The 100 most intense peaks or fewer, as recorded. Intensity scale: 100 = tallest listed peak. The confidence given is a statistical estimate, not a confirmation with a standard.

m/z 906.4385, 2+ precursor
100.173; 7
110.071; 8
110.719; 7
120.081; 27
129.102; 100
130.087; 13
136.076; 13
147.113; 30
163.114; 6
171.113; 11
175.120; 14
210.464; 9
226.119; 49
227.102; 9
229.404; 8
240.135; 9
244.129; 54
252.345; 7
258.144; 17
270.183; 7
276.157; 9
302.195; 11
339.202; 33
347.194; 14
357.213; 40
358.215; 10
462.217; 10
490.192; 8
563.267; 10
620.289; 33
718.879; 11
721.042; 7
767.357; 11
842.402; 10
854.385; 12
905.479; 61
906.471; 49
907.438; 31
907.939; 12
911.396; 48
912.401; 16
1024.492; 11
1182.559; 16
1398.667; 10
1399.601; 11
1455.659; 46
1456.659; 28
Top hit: DKIGSESALGSFGTDAEK (very high, 99%)
Chemical formula: C76H122N20O31 | Monoisotopic mass: 1810.8585 Da | Share of listed intensity explained: 67% | Bonds covered: 13 of 17 | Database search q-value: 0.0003 | Neutral mass: 1810.862 Da | Order not shown by the fragments: D1-K2, G4-E6, S7-A8
Annotation: y1 +K 147.113; y2 +E 276.157; y3 +A 347.194; y4 +D 462.217; y5 +T 563.267; y6 +G 620.289; y7 +F 767.357; y8 +S 854.385; y9 +G 911.396; y10 +L 1024.492; y12 +SA 1182.559; y15 +GSE 1455.659; b2 +DK 244.129; b3 +I 357.213; y1-H2O 129.102; y1-NH3 130.087; y2-H2O 258.144; b2-H2O 226.119; b2-NH3 227.102; b3-H2O 339.202; int(IG) 171.113; imm(F) 120.081; b3 isotope 358.215; y9 isotope 912.401; y15 isotope 1456.659

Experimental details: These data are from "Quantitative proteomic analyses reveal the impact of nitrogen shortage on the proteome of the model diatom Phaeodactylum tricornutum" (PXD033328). Sample organism: Phaeodactylum tricornutum. Recorded for this sample: strain: Pt1 CCMP2561; material: cells; time: 7 days. Cleavage enzyme: trypsin. These are HCD spectra acquired on Q Exactive HF.